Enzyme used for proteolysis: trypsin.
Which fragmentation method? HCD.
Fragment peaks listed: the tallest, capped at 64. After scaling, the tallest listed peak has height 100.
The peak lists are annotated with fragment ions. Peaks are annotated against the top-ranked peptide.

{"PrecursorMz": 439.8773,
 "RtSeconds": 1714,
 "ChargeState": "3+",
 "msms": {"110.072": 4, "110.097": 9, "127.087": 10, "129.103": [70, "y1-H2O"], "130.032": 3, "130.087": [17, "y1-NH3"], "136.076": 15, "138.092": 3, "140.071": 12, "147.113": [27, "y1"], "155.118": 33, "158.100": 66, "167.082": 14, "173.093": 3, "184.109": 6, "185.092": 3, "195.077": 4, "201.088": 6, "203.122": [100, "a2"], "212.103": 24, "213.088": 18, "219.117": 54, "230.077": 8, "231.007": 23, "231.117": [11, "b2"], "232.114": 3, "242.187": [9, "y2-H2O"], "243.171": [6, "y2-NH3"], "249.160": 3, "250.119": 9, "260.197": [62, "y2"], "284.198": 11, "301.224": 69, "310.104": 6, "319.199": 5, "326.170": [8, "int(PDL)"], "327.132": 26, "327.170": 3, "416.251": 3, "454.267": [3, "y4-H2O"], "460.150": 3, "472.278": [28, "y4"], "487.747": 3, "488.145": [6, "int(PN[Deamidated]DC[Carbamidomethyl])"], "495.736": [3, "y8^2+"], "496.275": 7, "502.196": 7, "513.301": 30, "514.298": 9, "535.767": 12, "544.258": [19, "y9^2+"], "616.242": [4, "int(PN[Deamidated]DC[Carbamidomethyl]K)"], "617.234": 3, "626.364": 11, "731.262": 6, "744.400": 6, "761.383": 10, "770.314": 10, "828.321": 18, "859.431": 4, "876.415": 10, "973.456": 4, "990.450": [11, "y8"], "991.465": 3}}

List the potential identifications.
MVPN[Deamidated]DC[Carbamidomethyl]KPDLK
Conf.: firm

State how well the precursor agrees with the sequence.
Using the theoretical m/z of 439.8774, one obtains an error of -0.3 ppm.

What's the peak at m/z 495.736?
The peak at m/z 495.736 is y8^2+: the last 8 residues (NDCKPDLK), charge 2+.

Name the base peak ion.
The peak at m/z 203.122 is assigned to a2, which represents the first 2 residues (MV), charge 1+, minus CO.